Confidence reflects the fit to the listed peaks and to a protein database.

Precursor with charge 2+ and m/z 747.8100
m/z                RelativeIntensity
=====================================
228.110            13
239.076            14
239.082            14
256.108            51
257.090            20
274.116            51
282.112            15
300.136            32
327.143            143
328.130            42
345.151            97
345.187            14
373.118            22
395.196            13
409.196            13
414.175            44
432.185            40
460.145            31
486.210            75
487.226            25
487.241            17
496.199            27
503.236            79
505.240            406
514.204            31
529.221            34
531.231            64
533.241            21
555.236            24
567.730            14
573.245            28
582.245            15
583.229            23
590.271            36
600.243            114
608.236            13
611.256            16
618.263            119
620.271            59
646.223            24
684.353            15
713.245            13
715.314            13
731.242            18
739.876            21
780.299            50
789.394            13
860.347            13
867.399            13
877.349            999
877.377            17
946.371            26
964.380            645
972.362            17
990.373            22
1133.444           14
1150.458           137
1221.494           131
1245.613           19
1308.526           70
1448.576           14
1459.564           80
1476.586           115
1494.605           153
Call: WSAWSPC[Carbamidomethyl]DPC[Carbamidomethyl]TK [99%]
Precursor mass error: -0.9 ppm
Cleavages seen: 8 of 11
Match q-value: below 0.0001
From protein: Complement component C9 (c9, A0A8C9X220)
Residues: 42-53
Neutral mass: 1493.605 Da
Stretches of unproven order: P9-K12
Fragment ions:
b2-18: 256.11
b2: 274.12
b3-18: 327.14
b3: 345.15
internal PC[Carbamidomethyl]D: 373.12
internal SAWS: 432.19
internal SPC[Carbamidomethyl]D: 460.15
y4-18: 487.23
a4: 503.24
y4: 505.24
b4: 531.23
a5: 590.27
y10(2+): 611.26
b5: 618.26
y5: 620.27
b6: 715.31
internal PC[Carbamidomethyl]DPC[Carbamidomethyl]T: 731.24
y6: 780.30
y7: 877.35
y8-18: 946.37
y8: 964.38
b8-18: 972.36
b8: 990.37
y9: 1150.46
y10: 1221.49
y11: 1308.53
precursor: 1494.61

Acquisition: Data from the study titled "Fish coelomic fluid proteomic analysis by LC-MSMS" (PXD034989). Enzyme: trypsin. The experiment used timsTOF Pro as its mass spectrometer.